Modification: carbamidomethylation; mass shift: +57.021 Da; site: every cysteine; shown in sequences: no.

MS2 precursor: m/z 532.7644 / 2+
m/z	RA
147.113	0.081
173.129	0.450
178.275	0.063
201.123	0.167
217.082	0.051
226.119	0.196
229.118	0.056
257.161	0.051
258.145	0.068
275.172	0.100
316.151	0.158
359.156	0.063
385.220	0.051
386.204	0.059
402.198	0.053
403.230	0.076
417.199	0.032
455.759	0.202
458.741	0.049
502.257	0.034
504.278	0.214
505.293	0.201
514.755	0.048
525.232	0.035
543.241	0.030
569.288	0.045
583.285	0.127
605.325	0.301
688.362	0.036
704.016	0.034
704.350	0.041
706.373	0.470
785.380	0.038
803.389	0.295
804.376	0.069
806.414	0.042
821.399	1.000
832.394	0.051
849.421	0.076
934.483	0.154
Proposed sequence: [Carbamyl]-SLDTTTQQK (90%)
Modified residues: carbamylation on the N-terminus
Precursor mass error: -0.3 ppm
Cleavages seen: 8 of 8
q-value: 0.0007
Species: Homo sapiens
Precursor neutral mass: 1063.514 Da
Order not shown by the fragments: none
Fragment assignments:
- 147.113: y1
- 201.123: internal LD-CO
- 217.082: internal DT
- 226.119: b2-H2O
- 229.118: internal LD
- 257.161: y2-H2O
- 258.145: y2-NH3
- 275.172: y2
- 359.156: b3
- 385.220: y3-H2O
- 386.204: y3-NH3
- 402.198: y7-H2O²⁺
- 403.230: y3
- 458.741: y8-H2O²⁺
- 504.278: y4
- 543.241: b5-H2O
- 605.325: y5
- 688.362: y6-H2O
- 706.373: y6
- 803.389: y7-H2O
- 804.376: y7-NH3
- 821.399: y7
- 934.483: y8

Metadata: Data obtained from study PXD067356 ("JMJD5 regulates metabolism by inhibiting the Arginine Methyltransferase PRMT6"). The study covers Homo sapiens and Mus musculus. Sample details: genotype: JMJD5 catalytically dead mutant. Digestion: trypsin. Mass spectrometer Orbitrap Fusion Lumos, fragmentation HCD.